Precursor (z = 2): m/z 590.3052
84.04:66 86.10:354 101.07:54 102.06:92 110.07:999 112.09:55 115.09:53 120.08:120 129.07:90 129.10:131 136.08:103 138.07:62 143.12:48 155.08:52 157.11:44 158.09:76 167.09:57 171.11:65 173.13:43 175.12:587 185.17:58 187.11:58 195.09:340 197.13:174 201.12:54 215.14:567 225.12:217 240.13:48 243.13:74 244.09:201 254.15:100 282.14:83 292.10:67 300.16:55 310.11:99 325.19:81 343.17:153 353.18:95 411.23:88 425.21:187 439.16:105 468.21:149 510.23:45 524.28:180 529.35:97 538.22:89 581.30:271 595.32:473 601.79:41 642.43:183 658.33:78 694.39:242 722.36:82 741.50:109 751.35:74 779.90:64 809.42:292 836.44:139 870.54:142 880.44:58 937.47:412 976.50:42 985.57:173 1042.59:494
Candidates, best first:
1) ELGADVAVSYR, very strong, 99%
Elemental formula: C51H82N14O18
Calculated mass: 1178.5932 Da
Mass error: +2.3 ppm
Bonds covered: 8 of 10
Source protein: Quinone oxidoreductase (FRAAL6600, Q0RBG3)
Organism: Frankia alni
Precursor neutral mass: 1178.596 Da
Stretches of unproven order: E1-L2, S9-Y10
Peak identities:
- immonium E-H2O, 84.04
- immonium L/I, 86.10
- internal GA-CO, 101.07
- a1, 102.06
- immonium R-NH3, 112.09
- internal GA, 129.07
- immonium Y, 136.08
- internal LG-CO, 143.12
- y1-H2O, 157.11
- y1-NH3, 158.09
- internal LG, 171.11
- y1, 175.12
- internal VS, 187.11
- a2, 215.14
- b2-H2O, 225.12
- b2, 243.13
- internal GAD, 244.09
- b3-H2O, 282.14
- b3, 300.16
- b4-H2O, 353.18
- y3, 425.21
- b5-H2O, 468.21
- y4, 524.28
- precursor-H2O 2+, 581.30
- y5, 595.32
- y6, 694.39
- y7, 809.42
- y9, 937.47
Probably co-isolated: HGDEVIAVLAR [z=2] - b2 195.09, b3 310.11, b4 439.16, y5 529.35, b5 538.22, y6 642.43, y8 870.54, y9 985.57, y10 1042.59

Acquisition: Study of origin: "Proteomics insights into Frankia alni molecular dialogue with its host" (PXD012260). The sample comes from Frankia alni ACN14a. Sample conditions: strain: ACN14a. Protease for the digest: trypsin. Instrument = Q Exactive.